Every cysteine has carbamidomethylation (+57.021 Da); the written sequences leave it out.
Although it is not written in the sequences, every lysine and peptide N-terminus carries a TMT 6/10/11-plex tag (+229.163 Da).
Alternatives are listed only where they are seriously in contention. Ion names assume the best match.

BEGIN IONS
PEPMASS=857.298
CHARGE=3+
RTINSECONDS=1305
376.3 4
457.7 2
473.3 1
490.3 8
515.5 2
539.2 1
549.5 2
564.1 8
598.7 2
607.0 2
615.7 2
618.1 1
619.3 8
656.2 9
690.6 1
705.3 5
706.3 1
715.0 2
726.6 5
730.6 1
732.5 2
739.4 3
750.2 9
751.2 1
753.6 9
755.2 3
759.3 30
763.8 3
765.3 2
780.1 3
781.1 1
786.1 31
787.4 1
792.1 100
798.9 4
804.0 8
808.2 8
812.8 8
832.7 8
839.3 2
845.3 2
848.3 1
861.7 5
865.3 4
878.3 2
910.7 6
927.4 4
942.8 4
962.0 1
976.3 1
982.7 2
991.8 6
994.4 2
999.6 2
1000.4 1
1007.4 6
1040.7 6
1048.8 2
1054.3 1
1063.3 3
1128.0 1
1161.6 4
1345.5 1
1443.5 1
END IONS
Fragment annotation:
376.3 y1
490.3 y2
619.3 y3
750.2 y4
1161.6 y7
1443.5 y9
726.6 y14+++
564.1 b6++
705.3 b8++
910.7 b11++
1345.5 y9-H3PO4
457.7 b5-H3PO4++
656.2 b8-H3PO4++
804.0 b10-H3PO4++
861.7 b11-H3PO4++
927.4 b12-H3PO4++
991.8 b13-H3PO4++
1048.8 b14-H3PO4++
751.2 y4 isotope
Proposed sequence: YRS[+79.9663]S[+79.9663]EDS[+79.9663]DS[+79.9663]EDMENK (95%)
Modifications: phosphorylation on S3, phosphorylation on S4, phosphorylation on S7 and phosphorylation on S9
Protein: Probable ATP-dependent RNA helicase DDX10 (DDX10, Q13206)
Measured neutral mass: 2568.872 Da
Stretches of unproven order: R2-D6, S7-D8, S9-D11

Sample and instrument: Derived from Homo sapiens. Conditions of this sample: strain: HEK293T; material: cells; extract: phosphopeptide enrichment (Fe-NTA); fraction: 2. Digestion: trypsin. The instrument in this experiment was Orbitrap Fusion Lumos; ions were fragmented by CID. The fragment scans are low resolution (about ±0.5 m/z).